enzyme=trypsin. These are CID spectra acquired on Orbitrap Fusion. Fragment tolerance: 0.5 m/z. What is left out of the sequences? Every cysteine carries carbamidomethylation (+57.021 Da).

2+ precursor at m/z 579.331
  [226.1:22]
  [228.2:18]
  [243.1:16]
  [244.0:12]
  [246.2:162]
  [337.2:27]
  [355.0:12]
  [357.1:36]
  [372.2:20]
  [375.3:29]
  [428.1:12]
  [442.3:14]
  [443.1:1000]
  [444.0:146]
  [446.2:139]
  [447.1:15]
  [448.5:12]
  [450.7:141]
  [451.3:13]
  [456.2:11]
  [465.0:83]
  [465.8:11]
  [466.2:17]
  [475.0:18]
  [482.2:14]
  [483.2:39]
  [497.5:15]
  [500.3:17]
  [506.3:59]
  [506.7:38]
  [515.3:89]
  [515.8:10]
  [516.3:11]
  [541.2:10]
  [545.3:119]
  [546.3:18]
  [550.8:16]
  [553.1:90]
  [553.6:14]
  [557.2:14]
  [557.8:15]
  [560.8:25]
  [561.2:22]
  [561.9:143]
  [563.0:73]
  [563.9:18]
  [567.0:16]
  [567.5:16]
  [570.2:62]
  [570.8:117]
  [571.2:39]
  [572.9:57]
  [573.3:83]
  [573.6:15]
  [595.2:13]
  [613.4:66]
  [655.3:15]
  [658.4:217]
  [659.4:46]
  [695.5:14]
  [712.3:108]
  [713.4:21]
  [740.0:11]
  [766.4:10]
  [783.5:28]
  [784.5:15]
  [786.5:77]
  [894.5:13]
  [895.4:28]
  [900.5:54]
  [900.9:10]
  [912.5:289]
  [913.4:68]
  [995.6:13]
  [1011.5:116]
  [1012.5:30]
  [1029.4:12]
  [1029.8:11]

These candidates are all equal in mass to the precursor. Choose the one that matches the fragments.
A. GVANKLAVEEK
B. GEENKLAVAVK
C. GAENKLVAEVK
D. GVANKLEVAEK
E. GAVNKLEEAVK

C (GAENKLVAEVK).

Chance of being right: 99%
Peak assignments: 246.2 [y2], 375.3 [y3], 446.2 [y4], 447.1 [y4 isotope], 450.7 [y8++], 483.2 [b5-NH3], 515.3 [y9++], 545.3 [y5], 546.3 [y5 isotope], 570.2 [prec-H2O++], 613.4 [b6], 658.4 [y6], 659.4 [y6 isotope], 712.3 [b7], 713.4 [b7 isotope], 783.5 [b8], 784.5 [b8 isotope], 786.5 [y7], 895.4 [b9-NH3], 900.5 [y8], 912.5 [b9], 913.4 [b9 isotope], 1011.5 [b10]